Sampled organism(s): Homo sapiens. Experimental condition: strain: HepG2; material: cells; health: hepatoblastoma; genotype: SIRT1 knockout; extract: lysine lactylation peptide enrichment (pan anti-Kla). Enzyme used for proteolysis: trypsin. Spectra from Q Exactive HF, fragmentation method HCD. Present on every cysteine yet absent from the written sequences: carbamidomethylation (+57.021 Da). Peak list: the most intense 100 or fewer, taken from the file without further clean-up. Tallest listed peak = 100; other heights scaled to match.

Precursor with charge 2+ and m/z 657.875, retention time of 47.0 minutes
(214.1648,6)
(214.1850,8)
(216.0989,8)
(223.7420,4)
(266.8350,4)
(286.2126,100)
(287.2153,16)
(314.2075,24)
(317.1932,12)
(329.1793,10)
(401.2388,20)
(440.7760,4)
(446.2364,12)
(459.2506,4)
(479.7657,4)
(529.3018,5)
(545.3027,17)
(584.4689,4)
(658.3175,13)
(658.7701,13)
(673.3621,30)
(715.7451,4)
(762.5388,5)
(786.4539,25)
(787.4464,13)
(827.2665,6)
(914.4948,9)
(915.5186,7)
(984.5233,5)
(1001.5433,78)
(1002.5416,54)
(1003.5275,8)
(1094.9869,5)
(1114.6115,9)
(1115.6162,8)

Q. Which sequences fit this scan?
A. K(lac)LSQLQVEAAR - very likely, 90%

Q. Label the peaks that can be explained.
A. 286.2126 (a2) | 1001.5433 (y9) | 1002.5416 (y9 M+1) | 673.3621 (y6) | 786.4539 (y7) | 314.2075 (b2) | 401.2388 (b3) | 545.3027 (y5) | 287.2153 (a2 M+1) | 317.1932 (y3) | 446.2364 (y4) | 329.1793 (int. LSQ) | 1114.6115 (y10) | 914.4948 (y8) | 1115.6162 (y10 M+1) | 216.0989 (int. SQ) | 984.5233 (y9-17) | 529.3018 (b4)

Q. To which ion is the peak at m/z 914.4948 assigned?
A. m/z 914.4948, ion y8, the last 8 residues (QLQVEAAR), charge 1+.

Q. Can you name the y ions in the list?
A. y3, y4, y5, y6, y7, y8, y9 and y10.

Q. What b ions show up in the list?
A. b2, b3 and b4.